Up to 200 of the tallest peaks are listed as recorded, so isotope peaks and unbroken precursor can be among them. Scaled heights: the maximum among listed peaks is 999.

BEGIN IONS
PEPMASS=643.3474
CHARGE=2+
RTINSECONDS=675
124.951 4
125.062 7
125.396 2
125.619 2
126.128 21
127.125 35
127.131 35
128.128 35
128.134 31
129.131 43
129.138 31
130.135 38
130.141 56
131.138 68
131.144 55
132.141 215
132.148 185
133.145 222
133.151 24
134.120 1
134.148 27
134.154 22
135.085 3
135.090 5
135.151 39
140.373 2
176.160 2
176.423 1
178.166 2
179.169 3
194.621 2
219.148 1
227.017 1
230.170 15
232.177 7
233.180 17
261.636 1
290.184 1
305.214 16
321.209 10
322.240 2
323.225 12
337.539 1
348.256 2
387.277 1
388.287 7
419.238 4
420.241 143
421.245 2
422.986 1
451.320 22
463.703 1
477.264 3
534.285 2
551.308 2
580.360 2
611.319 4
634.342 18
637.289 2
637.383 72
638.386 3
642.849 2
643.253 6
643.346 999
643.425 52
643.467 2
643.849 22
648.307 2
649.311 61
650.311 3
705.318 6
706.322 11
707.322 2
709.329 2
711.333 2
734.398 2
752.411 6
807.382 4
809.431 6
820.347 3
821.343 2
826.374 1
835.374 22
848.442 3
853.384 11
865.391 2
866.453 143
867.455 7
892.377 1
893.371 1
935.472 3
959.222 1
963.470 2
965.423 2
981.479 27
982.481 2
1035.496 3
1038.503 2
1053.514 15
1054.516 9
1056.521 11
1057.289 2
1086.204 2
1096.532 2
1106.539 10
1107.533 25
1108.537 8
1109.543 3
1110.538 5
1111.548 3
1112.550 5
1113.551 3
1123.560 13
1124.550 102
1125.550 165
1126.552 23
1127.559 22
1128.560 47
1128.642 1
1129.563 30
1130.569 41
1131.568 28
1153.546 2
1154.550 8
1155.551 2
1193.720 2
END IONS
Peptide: [TMTpro]-N[Deamidated]GGDGEK[TMTpro]
Posterior probability: 0.99
Formula: C41[13C]14H90N10[15N]4O20 | Matched intensity: 76% | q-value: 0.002 | Organism: Mus musculus | Observed mass: 1284.680 Da | Residues whose order the peaks leave open: none
Fragment assignments: 126.128 (reporter) | 127.125 (reporter) | 127.131 (reporter) | 128.128 (reporter) | 128.134 (reporter) | 129.131 (reporter) | 129.138 (reporter) | 130.135 (reporter) | 130.141 (reporter) | 131.138 (reporter) | 131.144 (reporter) | 132.141 (reporter) | 132.148 (reporter) | 133.145 (reporter) | 133.151 (reporter) | 134.148 (reporter) | 134.154 (reporter) | 135.151 (reporter) | 305.214 (cleaved tag) | 420.241 (b1) | 421.245 (b1 M+1) | 451.320 (y1) | 477.264 (b2) | 534.285 (b3) | 580.360 (y2) | 634.342 (parent-H2O++) | 637.383 (y3) | 638.386 (y3 M+1) | 643.346 (parent++) | 643.849 (parent++ M+1) | 649.311 (b4) | 650.311 (b4 M+1) | 734.398 (y4-H2O) | 752.411 (y4) | 807.382 (a6) | 809.431 (y5) | 835.374 (b6) | 848.442 (y6-H2O) | 866.453 (y6) | 867.455 (y6 M+1)

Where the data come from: Sampled organism(s): Mus musculus. Conditions of this sample: extract: streptavidin-enriched biotinylated proteins; fraction: fraction 1. Digestion protease: trypsin. How were the ions fragmented? By HCD.